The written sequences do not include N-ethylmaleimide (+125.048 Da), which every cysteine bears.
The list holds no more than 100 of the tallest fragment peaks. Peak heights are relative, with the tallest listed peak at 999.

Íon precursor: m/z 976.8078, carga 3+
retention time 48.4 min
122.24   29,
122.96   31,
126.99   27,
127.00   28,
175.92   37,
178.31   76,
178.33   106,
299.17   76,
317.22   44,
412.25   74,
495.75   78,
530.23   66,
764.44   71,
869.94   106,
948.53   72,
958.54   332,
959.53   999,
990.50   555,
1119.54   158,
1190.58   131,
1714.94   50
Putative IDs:
#1 LGGIAPSPAPSSTSTASANAAEPSSSQESLR (60%)
Neutral mass: 2927.402 Da
Fragment ions: 495.75: y9++; 764.44: b9; 948.53: b11; 990.50: y9; 1119.54: y10; 1190.58: y11

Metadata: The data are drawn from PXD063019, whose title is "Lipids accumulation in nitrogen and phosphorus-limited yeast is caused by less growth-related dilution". Organisms in this study: Yarrowia lipolytica and Rhodotorula toruloides. Conditions of this sample: strain: IFO0880; material: cells; method: label-free data-dependent acquisition, Orbitrap Fusion Lumos. Digestion: trypsin. Fragmented using HCD.